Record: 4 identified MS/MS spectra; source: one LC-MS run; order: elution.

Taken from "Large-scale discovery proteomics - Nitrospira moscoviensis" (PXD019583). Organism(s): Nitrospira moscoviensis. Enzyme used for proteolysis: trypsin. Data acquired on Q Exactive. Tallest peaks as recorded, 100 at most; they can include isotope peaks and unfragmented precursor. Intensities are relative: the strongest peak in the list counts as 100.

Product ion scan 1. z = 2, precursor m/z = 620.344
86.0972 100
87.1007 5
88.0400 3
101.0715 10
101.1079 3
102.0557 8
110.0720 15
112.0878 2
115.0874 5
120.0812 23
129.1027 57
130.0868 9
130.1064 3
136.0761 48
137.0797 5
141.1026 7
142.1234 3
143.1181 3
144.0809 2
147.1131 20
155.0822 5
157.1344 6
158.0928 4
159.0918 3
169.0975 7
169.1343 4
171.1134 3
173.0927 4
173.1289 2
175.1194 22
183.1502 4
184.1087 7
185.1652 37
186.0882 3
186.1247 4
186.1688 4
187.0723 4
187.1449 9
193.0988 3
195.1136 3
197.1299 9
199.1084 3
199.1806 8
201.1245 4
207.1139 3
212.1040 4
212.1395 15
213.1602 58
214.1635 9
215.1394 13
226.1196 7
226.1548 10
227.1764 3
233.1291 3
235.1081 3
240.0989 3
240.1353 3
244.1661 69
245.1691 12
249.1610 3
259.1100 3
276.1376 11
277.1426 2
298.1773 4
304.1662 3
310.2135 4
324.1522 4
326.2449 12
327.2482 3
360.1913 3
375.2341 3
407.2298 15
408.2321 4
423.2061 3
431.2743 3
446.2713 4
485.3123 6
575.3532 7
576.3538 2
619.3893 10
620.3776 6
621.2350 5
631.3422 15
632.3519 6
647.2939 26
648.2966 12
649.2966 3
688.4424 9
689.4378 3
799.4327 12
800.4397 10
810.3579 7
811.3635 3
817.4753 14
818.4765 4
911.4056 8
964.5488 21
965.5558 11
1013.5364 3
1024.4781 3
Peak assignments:
175.1194: y1
375.2341: y3
575.3532: y5
688.4424: y6
817.4753: y7
964.5488: y8
276.1376: b2
423.2061: b3
158.0928: y1-NH3
212.1395: b2-CH4SO
259.1100: b2-NH3
86.0972: L/I immonium
101.1079: K immonium
102.0557: E immonium
112.0878: R-NH3 immonium
120.0812: F immonium
87.1007: L/I immonium 13C
277.1426: b2 13C
576.3538: y5 13C
818.4765: y7 13C
965.5558: y8 13C
Possible sequences: {"M(ox)KFELTVTVR": "firm"}

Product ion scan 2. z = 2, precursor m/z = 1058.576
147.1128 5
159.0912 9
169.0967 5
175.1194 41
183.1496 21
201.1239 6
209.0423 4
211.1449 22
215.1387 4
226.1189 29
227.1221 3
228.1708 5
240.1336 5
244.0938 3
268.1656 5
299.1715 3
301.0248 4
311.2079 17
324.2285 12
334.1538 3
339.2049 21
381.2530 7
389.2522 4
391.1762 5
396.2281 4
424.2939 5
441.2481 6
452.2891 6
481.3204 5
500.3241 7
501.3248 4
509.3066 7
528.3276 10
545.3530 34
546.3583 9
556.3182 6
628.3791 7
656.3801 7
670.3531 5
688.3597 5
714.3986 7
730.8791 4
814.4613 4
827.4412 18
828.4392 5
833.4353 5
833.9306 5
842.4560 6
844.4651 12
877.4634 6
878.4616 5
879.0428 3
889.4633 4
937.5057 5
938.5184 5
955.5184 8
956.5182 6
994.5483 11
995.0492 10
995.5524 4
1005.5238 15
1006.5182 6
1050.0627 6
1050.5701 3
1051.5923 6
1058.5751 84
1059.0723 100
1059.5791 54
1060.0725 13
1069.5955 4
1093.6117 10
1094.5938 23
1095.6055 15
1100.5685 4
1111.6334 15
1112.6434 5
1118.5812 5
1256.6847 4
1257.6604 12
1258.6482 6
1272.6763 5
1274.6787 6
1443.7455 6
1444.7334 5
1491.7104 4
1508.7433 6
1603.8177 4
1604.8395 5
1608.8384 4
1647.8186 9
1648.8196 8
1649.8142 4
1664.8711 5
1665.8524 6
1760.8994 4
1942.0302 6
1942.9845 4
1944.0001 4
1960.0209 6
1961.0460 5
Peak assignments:
175.1194: y1
545.3530: y4
844.4651: y7
1111.6334: y10
556.3182: y10++
1274.6787: y11
730.8791: y12++
1664.8711: y14
889.4633: y15++
994.5483: y17++
226.1189: b3
339.2049: b4
452.2891: b5
509.3066: b6
656.3801: b7
842.4560: b8
1005.5238: b9
1272.6763: b12
1942.0302: b18
528.3276: y4-NH3
827.4412: y7-NH3
1093.6117: y10-H2O
1094.5938: y10-NH3
1256.6847: y11-H2O
1257.6604: y11-NH3
1443.7455: y12-NH3
1647.8186: y14-NH3
1760.8994: y15-NH3
937.5057: y16-NH3++
311.2079: a4
424.2939: a5
628.3791: a7
814.4613: a8
1050.0627: precursor-NH3++
1058.5751: precursor++
169.0967: int AP
183.1496: int PL-CO
211.1449: int PL
215.1387: int TL
268.1656: int PAV
324.2285: int PLL
334.1538: int FW
381.2530: int PLLG
391.1762: int GFW
670.3531: int PSDTLR
714.3986: int PLLGFW
159.0912: W immonium
227.1221: b3 13C
546.3583: y4 13C
828.4392: y7-NH3 13C
995.0492: y17++ 13C
995.5524: y17++ 13C2
1006.5182: b9 13C
1050.5701: precursor-NH3++ 13C
1059.0723: precursor++ 13C
1059.5791: precursor++ 13C2
1060.0725: precursor++ 13C3
1095.6055: y10-NH3 13C
1112.6434: y10 13C
1648.8196: y14-NH3 13C
1649.8142: y14-NH3 13C2
Possible sequences: {"GAPLLGFWYPAVPSDTLRR": "firm"}

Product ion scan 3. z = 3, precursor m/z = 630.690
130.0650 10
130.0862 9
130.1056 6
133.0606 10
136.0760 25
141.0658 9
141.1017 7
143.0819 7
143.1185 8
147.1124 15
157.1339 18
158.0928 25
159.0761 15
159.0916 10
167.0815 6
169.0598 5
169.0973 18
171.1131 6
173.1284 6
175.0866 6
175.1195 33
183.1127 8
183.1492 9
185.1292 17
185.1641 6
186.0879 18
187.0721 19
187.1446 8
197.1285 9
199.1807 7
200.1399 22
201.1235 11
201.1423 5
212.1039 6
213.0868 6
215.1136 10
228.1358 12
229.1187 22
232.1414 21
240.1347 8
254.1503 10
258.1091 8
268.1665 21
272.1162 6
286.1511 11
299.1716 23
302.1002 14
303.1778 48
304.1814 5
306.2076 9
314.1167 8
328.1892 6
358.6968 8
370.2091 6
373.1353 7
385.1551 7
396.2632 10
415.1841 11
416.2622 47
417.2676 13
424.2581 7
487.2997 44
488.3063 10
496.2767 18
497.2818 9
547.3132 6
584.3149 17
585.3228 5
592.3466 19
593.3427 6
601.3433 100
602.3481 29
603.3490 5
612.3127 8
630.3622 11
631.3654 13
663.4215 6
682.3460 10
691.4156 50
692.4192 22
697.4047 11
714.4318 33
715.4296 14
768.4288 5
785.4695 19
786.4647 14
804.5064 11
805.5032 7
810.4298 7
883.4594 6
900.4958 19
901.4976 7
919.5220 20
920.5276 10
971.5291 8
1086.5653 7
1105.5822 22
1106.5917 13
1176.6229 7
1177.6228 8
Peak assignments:
175.1195: y1
232.1414: y2
303.1778: y3
416.2622: y4
487.2997: y5
601.3433: y6
714.4318: y7
785.4695: y8
900.4958: y9
971.5291: y10
1086.5653: y11
424.2581: b4
592.3466: b6
691.4156: b7
804.5064: b8
919.5220: b9
1105.5822: b11
1176.6229: b12
158.0928: y1-NH3
215.1136: y2-NH3
286.1511: y3-NH3
584.3149: y6-NH3
697.4047: y7-NH3
768.4288: y8-NH3
883.4594: y9-NH3
197.1285: a2
268.1665: a3
396.2632: a4
663.4215: a7
141.1017: int PA-CO
143.1185: int AV-CO
157.1339: int LA-CO
159.0761: int DA-CO
169.0973: int PA
171.1131: int AV
185.1292: int LA
186.0879: int NA
187.0721: int DA
200.1399: int AK
201.1235: int LD-CO
228.1358: int LN
229.1187: int LD
258.1091: int ADA
299.1716: int ALN
302.1002: int DAD
328.1892: int VLD
370.2091: int ALNA
373.1353: int DADA
415.1841: int LDAD
496.2767: int PAVLD
201.1423: int AK 13C
304.1814: y3 13C
417.2676: y4 13C
488.3063: y5 13C
497.2818: int PAVLD 13C
585.3228: y6-NH3 13C
602.3481: y6 13C
603.3490: y6 13C2
692.4192: b7 13C
715.4296: y7 13C
805.5032: b8 13C
901.4976: y9 13C
920.5276: b9 13C
1106.5917: b11 13C
1177.6228: b12 13C
Possible sequences: {"(pyro)-QLAKPAVLDADALNALAGR": "firm"}

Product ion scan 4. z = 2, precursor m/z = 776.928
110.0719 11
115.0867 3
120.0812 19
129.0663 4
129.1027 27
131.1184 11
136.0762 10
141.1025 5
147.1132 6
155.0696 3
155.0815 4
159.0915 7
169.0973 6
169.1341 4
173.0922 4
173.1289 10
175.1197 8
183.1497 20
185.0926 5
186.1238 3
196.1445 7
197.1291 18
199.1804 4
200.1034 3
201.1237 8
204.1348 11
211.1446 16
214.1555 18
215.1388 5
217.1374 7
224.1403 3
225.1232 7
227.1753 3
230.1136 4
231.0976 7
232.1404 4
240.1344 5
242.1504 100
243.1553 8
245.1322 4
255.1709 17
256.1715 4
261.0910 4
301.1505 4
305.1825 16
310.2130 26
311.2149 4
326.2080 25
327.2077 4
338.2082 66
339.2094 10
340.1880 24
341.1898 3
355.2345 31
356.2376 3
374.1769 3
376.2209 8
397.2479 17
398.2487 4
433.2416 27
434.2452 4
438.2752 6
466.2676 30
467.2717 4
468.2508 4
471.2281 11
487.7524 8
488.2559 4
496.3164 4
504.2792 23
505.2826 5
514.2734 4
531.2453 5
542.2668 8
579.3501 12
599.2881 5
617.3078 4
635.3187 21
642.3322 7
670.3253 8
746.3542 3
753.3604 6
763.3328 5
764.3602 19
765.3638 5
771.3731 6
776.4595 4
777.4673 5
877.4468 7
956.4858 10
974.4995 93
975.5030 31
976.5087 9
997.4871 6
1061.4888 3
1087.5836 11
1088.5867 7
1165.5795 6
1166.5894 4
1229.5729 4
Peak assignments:
147.1132: y1
204.1348: y2
305.1825: y3
376.2209: y4
433.2416: y5
504.2792: y6
635.3187: y7
764.3602: y8
877.4468: y9
974.4995: y10
487.7524: y10++
1087.5836: y11
225.1232: b2
338.2082: b3
466.2676: b4
579.3501: b5
129.1027: y1-H2O
186.1238: y2-H2O
617.3078: y7-H2O
746.3542: y8-H2O
956.4858: y10-H2O
197.1291: a2
310.2130: a3
438.2752: a4
129.0663: int AG
155.0815: int AT-H2O
173.0922: int AT
183.1497: int LP-CO
199.1804: int II-CO
200.1034: int AGA
211.1446: int LP
214.1555: int IQ-CO
227.1753: int II
230.1136: int GAT
242.1504: int IQ
261.0910: int EM
301.1505: int AGAT
340.1880: int PLE
355.2345: int IIQ
374.1769: int LEM
471.2281: int PLEM
542.2668: int PLEMA
599.2881: int PLEMAG
243.1553: int IQ 13C
311.2149: a3 13C
339.2094: b3 13C
341.1898: int PLE 13C
356.2376: int IIQ 13C
434.2452: y5 13C
467.2717: b4 13C
488.2559: y10++ 13C
505.2826: y6 13C
765.3638: y8 13C
975.5030: y10 13C
976.5087: y10 13C2
1088.5867: y11 13C
Possible sequences: {"(pyro)-QIIQLPLEMAGATGK": "firm"}